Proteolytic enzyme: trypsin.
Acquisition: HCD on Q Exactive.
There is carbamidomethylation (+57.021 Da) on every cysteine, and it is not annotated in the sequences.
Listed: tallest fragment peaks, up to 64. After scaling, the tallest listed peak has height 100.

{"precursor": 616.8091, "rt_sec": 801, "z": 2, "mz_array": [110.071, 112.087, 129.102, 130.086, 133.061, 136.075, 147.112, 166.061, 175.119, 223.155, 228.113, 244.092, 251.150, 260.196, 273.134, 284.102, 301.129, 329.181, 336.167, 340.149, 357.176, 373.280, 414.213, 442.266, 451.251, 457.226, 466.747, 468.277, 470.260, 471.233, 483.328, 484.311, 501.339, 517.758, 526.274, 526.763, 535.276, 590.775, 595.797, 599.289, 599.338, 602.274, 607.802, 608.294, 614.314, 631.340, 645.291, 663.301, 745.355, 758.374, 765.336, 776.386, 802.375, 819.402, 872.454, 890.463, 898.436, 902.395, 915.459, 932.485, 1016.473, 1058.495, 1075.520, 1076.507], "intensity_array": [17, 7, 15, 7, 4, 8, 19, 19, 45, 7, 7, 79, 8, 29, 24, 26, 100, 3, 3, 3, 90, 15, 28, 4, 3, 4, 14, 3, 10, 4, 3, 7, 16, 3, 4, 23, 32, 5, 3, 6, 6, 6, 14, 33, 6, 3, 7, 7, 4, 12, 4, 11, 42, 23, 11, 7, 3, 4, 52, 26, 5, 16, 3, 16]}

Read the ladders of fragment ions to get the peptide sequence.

Precursor: m/z 616.8091; charge: 2+; neutral mass: 1231.604 Da.

y ladder as read from the C-terminus, with water plus a proton (19.018) as the base:
y1 175.119: +156.101 = R
y3 468.277: +293.158 = possibly H + R (order not shown)
y4 631.340: +163.063 = Y
y6 819.402: +188.062 = possibly G + M, or S + T (order not shown)
y7 932.485: +113.083 = L/I
Gap from the last y ion to MH+: 300.13 = possibly H + Y, or N + W (order not shown)

Beginning at a proton (1.007), read the b ions from the N-terminus:
b2 301.129: +300.122 = possibly H + Y, or N + W (order not shown)
b3 414.213: +113.084 = L/I
b4 471.233: +57.020 = G
b5 602.274: +131.041 = M
b6 765.336: +163.062 = Y
b7 902.395: +137.059 = H
b8 1058.495: +156.100 = R
What is left from the last b ion to MH+ less water: 156.11 = R

These singly charged ions give only part of the sequence: [300.122 Da]LGMYHRR. L stands for leucine or isoleucine, which have the same mass.

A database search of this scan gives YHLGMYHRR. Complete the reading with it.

300.122 Da is YH, whose residues add up to 300.122.
The whole peptide comes to 1231.603 Da, against 1231.604 measured.

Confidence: 99%
Identified fragments: imm(H) = 110.07, imm(R-NH3) = 112.09, imm(Y) = 136.08, y1 = 175.12, int HL-CO = 223.16, int HL = 251.15, a2 = 273.13, b2 = 301.13, b3 = 414.21, y3-NH3 = 451.25, int YHR = 457.23, y7^2 = 466.75, y3 = 468.28, b4 = 471.23, y8-NH3^2 = 526.76, y8^2 = 535.28, b5 = 602.27, precursor-H2O^2 = 607.80, precursor-NH3^2 = 608.29, y4-NH3 = 614.31, y4 = 631.34, y5-NH3 = 745.36, b6 = 765.34, y6-NH3 = 802.38, y6 = 819.40, b7 = 902.40, y7-NH3 = 915.46, y7 = 932.49, b8 = 1058.50